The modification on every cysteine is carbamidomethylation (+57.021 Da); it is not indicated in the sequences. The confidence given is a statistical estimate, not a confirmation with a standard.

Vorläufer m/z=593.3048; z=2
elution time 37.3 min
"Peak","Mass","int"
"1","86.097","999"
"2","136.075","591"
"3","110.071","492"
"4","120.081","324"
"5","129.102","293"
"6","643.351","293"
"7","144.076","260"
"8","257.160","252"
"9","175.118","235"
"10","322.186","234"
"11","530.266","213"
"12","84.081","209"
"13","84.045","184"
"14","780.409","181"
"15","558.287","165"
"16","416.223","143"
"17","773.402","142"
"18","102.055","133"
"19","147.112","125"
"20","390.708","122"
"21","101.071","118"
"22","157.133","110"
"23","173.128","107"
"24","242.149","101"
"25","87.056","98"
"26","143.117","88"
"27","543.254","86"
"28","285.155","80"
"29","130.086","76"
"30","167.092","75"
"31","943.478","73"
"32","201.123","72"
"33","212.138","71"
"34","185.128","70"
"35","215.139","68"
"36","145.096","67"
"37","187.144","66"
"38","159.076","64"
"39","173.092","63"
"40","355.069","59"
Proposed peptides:
  (+27.99)-TIYHLNPSGR - 0.70
  T(+27.99)IYHLNPSGR - 0.05
  another sequence or form - 0.25
Localization is not certain.
Neutral mass: 1184.595 Da
Peak labels (best match): 175.118 (y1+), 416.223 (y4+), 530.266 (y5+), 643.351 (y6+), 780.409 (y7+), 390.708 (y7++), 943.478 (y8+), 543.254 (b4+), 102.055 (a1+), 215.139 (a2+), 86.097 (immonium L/I), 87.056 (immonium N), 110.071 (immonium H), 136.075 (immonium Y)

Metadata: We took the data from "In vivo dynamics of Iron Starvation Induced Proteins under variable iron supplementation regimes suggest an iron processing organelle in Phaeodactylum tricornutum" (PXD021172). Taxon: Phaeodactylum tricornutum. Proteolysis was carried out with trypsin. Spectrometer: Q Exactive Plus.